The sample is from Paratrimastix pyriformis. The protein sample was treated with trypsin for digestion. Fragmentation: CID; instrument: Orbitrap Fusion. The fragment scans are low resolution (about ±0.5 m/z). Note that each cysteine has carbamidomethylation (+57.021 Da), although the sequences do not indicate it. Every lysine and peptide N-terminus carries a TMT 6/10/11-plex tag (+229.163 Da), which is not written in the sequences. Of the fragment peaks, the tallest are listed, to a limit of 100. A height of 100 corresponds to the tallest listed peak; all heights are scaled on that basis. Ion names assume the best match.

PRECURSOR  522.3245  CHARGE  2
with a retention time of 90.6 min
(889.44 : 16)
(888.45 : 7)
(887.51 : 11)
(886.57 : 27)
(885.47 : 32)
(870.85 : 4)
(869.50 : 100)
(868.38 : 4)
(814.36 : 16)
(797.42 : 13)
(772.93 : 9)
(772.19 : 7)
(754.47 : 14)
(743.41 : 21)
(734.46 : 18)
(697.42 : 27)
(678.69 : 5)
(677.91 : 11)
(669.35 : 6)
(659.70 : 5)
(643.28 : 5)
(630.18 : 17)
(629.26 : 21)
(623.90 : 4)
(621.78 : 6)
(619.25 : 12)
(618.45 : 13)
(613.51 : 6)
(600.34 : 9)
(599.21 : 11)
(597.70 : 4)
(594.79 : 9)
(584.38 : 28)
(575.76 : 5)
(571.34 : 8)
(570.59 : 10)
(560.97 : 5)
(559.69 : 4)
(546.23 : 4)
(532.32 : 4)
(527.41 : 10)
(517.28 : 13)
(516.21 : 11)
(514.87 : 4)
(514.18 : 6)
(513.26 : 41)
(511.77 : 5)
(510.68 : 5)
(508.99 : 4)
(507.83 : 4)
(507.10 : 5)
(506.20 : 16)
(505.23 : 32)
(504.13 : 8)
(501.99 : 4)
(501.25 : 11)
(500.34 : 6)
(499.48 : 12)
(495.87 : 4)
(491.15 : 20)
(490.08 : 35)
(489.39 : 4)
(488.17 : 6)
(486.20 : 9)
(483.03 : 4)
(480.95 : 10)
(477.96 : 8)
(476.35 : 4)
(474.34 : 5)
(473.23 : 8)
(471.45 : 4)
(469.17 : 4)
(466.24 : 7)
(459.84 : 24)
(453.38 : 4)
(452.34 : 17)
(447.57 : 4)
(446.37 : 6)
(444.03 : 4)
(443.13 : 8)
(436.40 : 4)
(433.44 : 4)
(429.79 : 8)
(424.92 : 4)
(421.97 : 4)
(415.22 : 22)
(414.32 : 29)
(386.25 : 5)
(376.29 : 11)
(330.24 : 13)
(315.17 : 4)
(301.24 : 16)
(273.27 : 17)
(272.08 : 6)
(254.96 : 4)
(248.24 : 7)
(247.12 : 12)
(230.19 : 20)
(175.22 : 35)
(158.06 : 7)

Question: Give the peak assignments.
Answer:
mz,ion
175.22,y1+ +R
517.28,y5+
743.41,y7+ +LL
301.24,b1+ +A
414.32,b2+ +L
527.41,b3+ +L
584.38,b4+ +G
697.42,b5+ +L
754.47,b6+ +G
869.50,b7+ +D
158.06,y1-NH3+
272.08,y2-H2O+
273.27,a1+
386.25,a2+
513.26,precursor-H2O++

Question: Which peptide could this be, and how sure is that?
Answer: ALLGLGDR
Assignment confidence: 99%

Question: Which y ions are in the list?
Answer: y1, y5 and y7.

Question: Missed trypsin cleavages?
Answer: It has none.

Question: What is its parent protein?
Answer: Phosphoenolpyruvate synthase (PAPYR_7372, A0ABQ8UFK7), residues 1168 to 1175 (other genes whose proteins hold it: 1).

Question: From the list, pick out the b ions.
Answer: b1, b2, b3, b4, b5, b6 and b7.